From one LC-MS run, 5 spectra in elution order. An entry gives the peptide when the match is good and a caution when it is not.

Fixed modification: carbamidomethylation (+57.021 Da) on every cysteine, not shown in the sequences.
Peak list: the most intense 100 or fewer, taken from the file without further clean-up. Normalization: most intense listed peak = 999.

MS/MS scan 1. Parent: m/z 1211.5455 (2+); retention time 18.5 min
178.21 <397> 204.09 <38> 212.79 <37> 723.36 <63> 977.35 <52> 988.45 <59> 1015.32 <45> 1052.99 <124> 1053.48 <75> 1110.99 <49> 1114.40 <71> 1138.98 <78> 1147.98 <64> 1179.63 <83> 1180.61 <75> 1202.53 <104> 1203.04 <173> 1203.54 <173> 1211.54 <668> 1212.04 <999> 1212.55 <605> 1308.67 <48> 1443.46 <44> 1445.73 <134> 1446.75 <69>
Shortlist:
* MADEAGSEADHEGTHSTKRGHAK (tentative, 60%)
Precursor neutral mass: 2421.076 Da
Marked peaks:
- y11, 1179.63
- y12, 1308.67
- y13, 1445.73
- y13(2+), 723.36
- y19(2+), 988.45
- y20(2+), 1052.99
- b10, 977.35
- b11, 1114.40
- prec-18(2+), 1202.53
- prec-17(2+), 1203.04
- prec(2+), 1211.54
- y20(2+)+i, 1053.48
- prec-17(2+)+i, 1203.54
- prec(2+)+i, 1212.04
- prec(2+)+2i, 1212.55

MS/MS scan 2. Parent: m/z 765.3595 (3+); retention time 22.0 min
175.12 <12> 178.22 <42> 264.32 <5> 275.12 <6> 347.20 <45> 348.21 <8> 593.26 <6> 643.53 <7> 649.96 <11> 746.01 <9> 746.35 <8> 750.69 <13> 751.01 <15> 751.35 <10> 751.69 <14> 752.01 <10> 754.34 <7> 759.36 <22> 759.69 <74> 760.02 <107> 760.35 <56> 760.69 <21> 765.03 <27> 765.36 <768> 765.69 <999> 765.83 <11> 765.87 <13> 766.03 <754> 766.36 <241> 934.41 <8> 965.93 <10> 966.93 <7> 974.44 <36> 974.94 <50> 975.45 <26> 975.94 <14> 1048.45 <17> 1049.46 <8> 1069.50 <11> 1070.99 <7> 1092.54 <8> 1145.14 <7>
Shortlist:
* RTCNRPVPQHGGPSCAGDATR (fairly confident, 90%)
Intensity explained: 92%
Precursor neutral mass: 2293.057 Da
Marked peaks:
- y1, 175.12
- y3, 347.20
- y11, 1048.45
- y12(2+), 593.26
- b18(2+), 974.44
- b9-17, 1092.54
- prec-18(3+), 759.36
- prec-17(3+), 759.69
- prec(3+), 765.36
- y3+i, 348.21
- prec-17(3+)+i, 760.02
- prec-17(3+)+2i, 760.35
- prec-17(3+)+3i, 760.69
- prec(3+)+i, 765.69
- prec(3+)+2i, 766.03
- prec(3+)+3i, 766.36
- b18(2+)+i, 974.94
- b18(2+)+2i, 975.45
- b18(2+)+3i, 975.94

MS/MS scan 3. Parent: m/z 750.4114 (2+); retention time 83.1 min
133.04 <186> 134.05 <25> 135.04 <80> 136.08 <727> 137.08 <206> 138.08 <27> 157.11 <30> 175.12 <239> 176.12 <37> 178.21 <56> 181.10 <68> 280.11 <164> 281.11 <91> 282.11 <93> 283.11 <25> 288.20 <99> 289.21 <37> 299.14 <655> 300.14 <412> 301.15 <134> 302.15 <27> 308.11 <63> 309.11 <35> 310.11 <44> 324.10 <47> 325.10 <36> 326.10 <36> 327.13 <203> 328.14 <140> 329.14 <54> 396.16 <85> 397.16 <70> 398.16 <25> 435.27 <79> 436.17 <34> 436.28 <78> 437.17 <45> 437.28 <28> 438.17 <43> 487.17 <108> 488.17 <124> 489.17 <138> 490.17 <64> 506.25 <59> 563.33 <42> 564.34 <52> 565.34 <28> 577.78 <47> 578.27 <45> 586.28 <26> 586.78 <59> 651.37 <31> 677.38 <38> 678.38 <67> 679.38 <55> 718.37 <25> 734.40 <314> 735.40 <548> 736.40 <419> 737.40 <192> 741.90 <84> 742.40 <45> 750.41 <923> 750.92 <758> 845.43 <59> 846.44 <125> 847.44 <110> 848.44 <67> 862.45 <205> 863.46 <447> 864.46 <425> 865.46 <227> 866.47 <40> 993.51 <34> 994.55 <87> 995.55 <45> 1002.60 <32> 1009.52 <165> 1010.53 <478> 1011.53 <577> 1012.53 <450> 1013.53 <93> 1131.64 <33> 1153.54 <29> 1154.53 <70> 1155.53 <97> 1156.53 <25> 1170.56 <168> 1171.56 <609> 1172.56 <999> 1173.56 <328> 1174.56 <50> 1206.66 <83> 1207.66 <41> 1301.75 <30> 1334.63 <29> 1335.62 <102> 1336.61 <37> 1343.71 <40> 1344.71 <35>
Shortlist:
* RHPDYSVMLLLR (fairly confident, 90%)
Intensity explained: 23%
Precursor neutral mass: 1498.808 Da
Marked peaks:
- y1, 175.12
- y2, 288.20
- y10, 1206.66
- y11, 1343.71
- b4, 506.25
- y1-18, 157.11
- prec-17(2+), 741.90
- prec(2+), 750.41
- imm(Y), 136.08
- imm(Y)+i, 137.08
- imm(Y)+2i, 138.08
- y1+i, 176.12
- y2+i, 289.21
- prec-17(2+)+i, 742.40
- prec(2+)+i, 750.92
- y10+i, 1207.66
- y11+i, 1344.71

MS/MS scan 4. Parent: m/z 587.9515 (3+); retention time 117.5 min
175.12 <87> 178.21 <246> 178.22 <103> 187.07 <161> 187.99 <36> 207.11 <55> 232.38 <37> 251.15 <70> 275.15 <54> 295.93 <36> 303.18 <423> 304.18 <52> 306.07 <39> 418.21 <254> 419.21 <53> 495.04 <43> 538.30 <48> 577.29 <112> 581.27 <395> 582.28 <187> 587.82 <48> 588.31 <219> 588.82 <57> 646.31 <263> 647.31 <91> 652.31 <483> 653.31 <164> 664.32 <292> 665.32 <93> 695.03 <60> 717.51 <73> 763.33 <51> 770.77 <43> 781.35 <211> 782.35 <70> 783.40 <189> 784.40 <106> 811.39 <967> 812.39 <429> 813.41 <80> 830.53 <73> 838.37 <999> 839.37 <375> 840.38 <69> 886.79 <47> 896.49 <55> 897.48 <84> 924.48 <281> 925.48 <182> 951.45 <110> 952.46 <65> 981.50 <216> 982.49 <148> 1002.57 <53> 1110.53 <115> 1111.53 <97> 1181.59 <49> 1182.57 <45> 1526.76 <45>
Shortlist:
* RSWFSFLGEAYDGAR (confident, 99%)
Intensity explained: 81%
Precursor neutral mass: 1760.833 Da
Marked peaks:
- y1, 175.12
- y3, 303.18
- y4, 418.21
- y5, 581.27
- y6, 652.31
- y7, 781.35
- y8, 838.37
- y9, 951.45
- b4, 577.29
- b5, 664.32
- b6, 811.39
- b7, 924.48
- b8, 981.50
- b9, 1110.53
- b10, 1181.59
- y7-18, 763.33
- b5-18, 646.31
- a6, 783.40
- a7, 896.49
- internal GE, 187.07
- y3+i, 304.18
- y4+i, 419.21
- y5+i, 582.28
- b5-18+i, 647.31
- y6+i, 653.31
- y7+i, 782.35
- a6+i, 784.40
- b6+i, 812.39
- y8+i, 839.37
- y8+2i, 840.38
- b7+i, 925.48
- y9+i, 952.46
- b8+i, 982.49
- b9+i, 1111.53

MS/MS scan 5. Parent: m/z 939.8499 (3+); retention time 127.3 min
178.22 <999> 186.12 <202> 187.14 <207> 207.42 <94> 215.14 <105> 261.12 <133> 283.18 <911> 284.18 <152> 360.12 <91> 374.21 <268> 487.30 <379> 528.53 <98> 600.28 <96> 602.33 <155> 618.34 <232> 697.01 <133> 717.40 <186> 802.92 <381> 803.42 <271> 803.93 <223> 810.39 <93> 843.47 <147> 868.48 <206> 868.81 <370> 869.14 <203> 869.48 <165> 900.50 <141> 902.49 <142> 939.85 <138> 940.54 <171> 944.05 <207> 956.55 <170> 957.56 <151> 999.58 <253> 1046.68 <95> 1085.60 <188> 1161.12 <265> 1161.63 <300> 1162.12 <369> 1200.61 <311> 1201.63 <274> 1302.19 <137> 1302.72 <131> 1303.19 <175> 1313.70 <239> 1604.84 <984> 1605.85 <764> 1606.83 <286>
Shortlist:
* ITPGKPYILMVPGHLDEIQLDIQAR (fairly confident, 90%)
Intensity explained: 69%
Protein match: Uncharacterized protein (LOC721200, A0A1D5Q2R8)
Position in protein: 244-268
Precursor neutral mass: 2816.528 Da
Marked peaks:
- y3, 374.21
- y4, 487.30
- y5, 602.33
- y7, 843.47
- y8, 956.55
- y9, 1085.60
- y10, 1200.61
- y11, 1313.70
- y14, 1604.84
- y14(2+), 802.92
- y20(2+), 1161.12
- y23(2+), 1302.19
- y23(3+), 868.48
- b2, 215.14
- a2, 187.14
- prec(3+), 939.85
- internal GK, 186.12
- internal PY, 261.12
- internal PGK, 283.18
- internal PYILMV, 717.40
- internal PGK+i, 284.18
- y14(2+)+i, 803.42
- y14(2+)+2i, 803.93
- y23(3+)+i, 868.81
- y23(3+)+2i, 869.14
- y8+i, 957.56
- y20(2+)+i, 1161.63
- y20(2+)+2i, 1162.12
- y14+i, 1605.85

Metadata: Sampled organism(s): Macaca mulatta. Aged female rhesus monkeys received a cortical injury to the hand area of primary motor cortex and were given intravenous vehicle (PBS) or mesenchymal stromal cell-derived extracellular vesicles; brain tissue, CSF and plasma proteomes were profiled over time. These runs are depleted plasma collected 14 days after injury, before the second infusion, from six monkeys. Conditions of this sample: material: depleted plasma; health: cortical injury of primary motor cortex; time: 14 days after injury (before second infusion). Proteolysis was carried out with trypsin. MS instrument: Orbitrap Fusion Lumos | fragmentation: HCD.